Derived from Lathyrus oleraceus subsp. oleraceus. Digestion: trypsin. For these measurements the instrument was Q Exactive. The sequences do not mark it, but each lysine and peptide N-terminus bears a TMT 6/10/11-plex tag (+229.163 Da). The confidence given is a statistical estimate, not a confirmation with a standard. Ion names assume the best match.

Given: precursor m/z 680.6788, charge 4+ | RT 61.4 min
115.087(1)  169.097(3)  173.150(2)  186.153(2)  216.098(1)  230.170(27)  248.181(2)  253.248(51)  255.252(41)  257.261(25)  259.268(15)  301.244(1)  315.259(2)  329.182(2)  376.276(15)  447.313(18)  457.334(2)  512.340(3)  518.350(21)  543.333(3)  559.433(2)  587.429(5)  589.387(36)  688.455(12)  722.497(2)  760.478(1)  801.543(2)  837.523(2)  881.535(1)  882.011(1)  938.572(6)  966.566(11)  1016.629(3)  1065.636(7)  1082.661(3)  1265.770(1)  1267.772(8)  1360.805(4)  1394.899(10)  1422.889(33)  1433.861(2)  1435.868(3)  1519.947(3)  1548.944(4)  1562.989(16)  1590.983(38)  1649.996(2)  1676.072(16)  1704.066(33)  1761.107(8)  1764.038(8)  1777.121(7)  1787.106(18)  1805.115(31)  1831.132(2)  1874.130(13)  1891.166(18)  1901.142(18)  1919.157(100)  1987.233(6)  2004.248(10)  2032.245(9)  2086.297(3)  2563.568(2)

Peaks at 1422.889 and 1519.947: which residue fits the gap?
The gap amounts to 97.058; the matching residue is proline (P) at residue mass 97.053.

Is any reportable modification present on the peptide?
No, nothing to report.

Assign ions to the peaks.
376.276,y1+
447.313,y2+
518.350,y3+
589.387,y4+
688.455,y5+
801.543,y6+
1016.629,y8+
587.429,b1+
837.523,b3+
966.566,b4+
1065.636,b5+
1422.889,b6+
1519.947,b7+
760.478,b7++
1590.983,b8+
1704.066,b9+
1805.115,b10+
1919.157,b11+
2032.245,b12+
1787.106,b10-H2O+
1901.142,b11-H2O+
559.433,a1+
722.497,a2+
938.572,a4+
1394.899,a6+
1562.989,a8+
1676.072,a9+
1777.121,a10+
1891.166,a11+
2004.248,a12+
169.097,internal-PA
216.098,internal-TN
329.182,internal-LTN
457.334,internal-VK
230.170,whole tag

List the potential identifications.
#1 KYSEVKPALTNLVAAAK	confident, 99%

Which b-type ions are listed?
b1, b3, b4, b5, b6, b7, b8, b9, b10, b11 and b12.

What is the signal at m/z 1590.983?
What appears at m/z 1590.983 is b8+, namely the first 8 residues (KYSEVKPA), charge 1+.

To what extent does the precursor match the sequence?
m/z calculated: 680.6778. Resulting error: +1.5 ppm.

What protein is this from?
5-methyltetrahydropteroyltriglutamate--homocysteine S-methyltransferase (KIW84_032937, A0A068LJH6, Pisum sativum), residues 739 to 755.